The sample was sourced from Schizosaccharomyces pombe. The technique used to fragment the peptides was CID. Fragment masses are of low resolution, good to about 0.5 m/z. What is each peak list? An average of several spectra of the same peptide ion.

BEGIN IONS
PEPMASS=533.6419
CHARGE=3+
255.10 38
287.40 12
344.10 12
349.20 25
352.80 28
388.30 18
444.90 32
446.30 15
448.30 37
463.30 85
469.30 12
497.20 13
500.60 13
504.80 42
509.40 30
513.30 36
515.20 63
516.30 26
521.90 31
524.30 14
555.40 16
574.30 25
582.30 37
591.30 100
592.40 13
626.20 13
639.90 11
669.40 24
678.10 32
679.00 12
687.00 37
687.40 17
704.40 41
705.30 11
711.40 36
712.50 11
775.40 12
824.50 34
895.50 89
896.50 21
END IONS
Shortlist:
1. LLELIELALQNSSR (almost certain, 99%)
Modified residues: none
Theoretical neutral mass: 1597.9039 Da
Intensity explained: 71%
Taxon: Schizosaccharomyces pombe
Residues the ladder does not order: E3-L4, S13-R14
Annotated peaks:
mz,ion
349.20,y(3)
352.80,y(6)^2+
388.30,y(7)^2+
444.90,y(8)^2+
446.30,y(4)-NH3
448.30,b(8)^2+
463.30,y(4)
469.30,b(4)
504.80,b(9)^2+
509.40,y(9)^2+
574.30,y(5)-NH3
582.30,b(5)
591.30,y(5)
592.40,y(5) M+1
626.20,b(11)^2+
669.40,b(12)^2+
687.00,y(12)^2+
704.40,y(6)
705.30,y(6) M+1
711.40,b(6)
712.50,b(6) M+1
775.40,y(7)
824.50,b(7)
895.50,b(8)
896.50,b(8) M+1